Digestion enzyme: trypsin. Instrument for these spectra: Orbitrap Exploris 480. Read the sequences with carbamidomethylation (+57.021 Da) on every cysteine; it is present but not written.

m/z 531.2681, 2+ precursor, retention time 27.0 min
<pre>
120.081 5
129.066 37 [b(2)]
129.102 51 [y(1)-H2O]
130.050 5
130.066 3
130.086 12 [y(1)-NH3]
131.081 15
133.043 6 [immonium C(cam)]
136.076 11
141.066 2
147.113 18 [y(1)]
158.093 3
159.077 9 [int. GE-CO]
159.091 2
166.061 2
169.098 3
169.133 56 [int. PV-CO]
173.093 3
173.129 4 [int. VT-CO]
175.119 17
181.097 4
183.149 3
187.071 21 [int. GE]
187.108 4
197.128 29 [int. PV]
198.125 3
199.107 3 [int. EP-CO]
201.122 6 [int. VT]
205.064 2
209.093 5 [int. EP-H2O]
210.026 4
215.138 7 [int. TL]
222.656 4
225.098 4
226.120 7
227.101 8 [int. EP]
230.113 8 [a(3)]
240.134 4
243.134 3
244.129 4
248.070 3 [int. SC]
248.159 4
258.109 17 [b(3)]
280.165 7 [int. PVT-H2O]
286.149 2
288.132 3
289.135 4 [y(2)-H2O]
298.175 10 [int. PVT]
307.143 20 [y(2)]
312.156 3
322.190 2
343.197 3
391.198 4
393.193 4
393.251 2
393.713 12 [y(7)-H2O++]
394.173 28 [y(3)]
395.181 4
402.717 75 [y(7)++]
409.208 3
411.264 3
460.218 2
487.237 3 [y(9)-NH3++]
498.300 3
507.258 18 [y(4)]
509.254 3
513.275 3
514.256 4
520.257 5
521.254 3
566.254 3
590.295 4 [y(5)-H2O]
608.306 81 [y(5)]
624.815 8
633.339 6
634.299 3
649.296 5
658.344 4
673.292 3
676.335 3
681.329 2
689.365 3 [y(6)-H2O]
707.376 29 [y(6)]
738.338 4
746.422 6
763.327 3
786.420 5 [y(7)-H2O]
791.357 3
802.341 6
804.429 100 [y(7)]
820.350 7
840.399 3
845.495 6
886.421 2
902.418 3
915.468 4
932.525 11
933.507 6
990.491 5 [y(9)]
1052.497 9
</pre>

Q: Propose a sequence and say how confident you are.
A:
1. AGEPVTLSCK (prob. 0.99)
Further peaks fit a co-eluting peptide: KSVLLNVCK/2 at m/z 530.81, with 520.257 (y(4)) | 633.339 (y(5)) | 746.422 (y(6)) | 845.495 (y(7)) | 932.525 (y(8))